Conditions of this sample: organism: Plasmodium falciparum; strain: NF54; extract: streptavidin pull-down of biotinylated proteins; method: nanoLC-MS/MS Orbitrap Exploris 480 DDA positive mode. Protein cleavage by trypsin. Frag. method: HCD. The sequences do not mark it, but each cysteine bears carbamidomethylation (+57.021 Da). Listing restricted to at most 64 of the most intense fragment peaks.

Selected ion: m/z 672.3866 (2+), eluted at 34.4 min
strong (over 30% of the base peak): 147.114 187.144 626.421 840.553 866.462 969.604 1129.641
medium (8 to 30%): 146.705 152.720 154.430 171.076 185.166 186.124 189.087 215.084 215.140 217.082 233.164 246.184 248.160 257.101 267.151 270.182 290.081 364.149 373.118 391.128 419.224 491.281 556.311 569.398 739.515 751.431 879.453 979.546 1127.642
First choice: TLCETLGPLIVK
How sure: 0.99
Mods: only the fixed ones; Chemical formula: C60H106N14O18S; Monoisotopic mass: 1342.7530 Da; Error: +4.2 ppm; Matched intensity: 54%; Cleavages seen: 8 of 11; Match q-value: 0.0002
Fragment ions: 187.14 a2, 1129.64 y10, 626.42 y6, 969.60 y9, 147.11 y1, 840.55 y8, 215.14 b2, 739.52 y7, 569.40 y5, 246.18 y2, 391.13 int CET, 373.12 int CET-18, 290.08 int CE, 556.31 y10-18^2